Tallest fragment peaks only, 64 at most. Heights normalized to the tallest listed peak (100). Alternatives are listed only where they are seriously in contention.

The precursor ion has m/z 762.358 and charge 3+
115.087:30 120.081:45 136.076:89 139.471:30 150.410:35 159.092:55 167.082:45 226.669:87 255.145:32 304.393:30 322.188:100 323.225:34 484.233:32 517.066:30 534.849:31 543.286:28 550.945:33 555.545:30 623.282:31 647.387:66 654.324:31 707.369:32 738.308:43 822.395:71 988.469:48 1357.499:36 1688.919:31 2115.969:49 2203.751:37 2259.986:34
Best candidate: [TMTpro]-SWEDPSLLEWDADDFR
Posterior probability: 0.90
Could also be: n/a
Mods: a TMTpro tag on the N-terminus; Chemical formula: C97[13C]7H146N22[15N]2O34; Theoretical neutral mass: 2284.0609 Da; Bond coverage: 5 of 15; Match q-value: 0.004; Source protein: RNA-binding protein 42 (RBM42, Q9BTD8); Residues: 367-382; Organism: Homo sapiens
Fragment annotation: 322.188 -> y2 | 623.282 -> y5 | 738.308 -> y6 | 707.369 -> b3 | 822.395 -> b4 | 988.469 -> b6-H2O | 120.081 -> imm(F) | 159.092 -> imm(W)

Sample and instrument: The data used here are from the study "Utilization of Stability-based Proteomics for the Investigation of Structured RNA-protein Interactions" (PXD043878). The sample derives from Homo sapiens. Conditions of this sample: strain: LNCaP; material: nuclear lysate. The proteins had been digested by trypsin. For these measurements the instrument was Orbitrap Exploris 480 and fragmentation was done by HCD.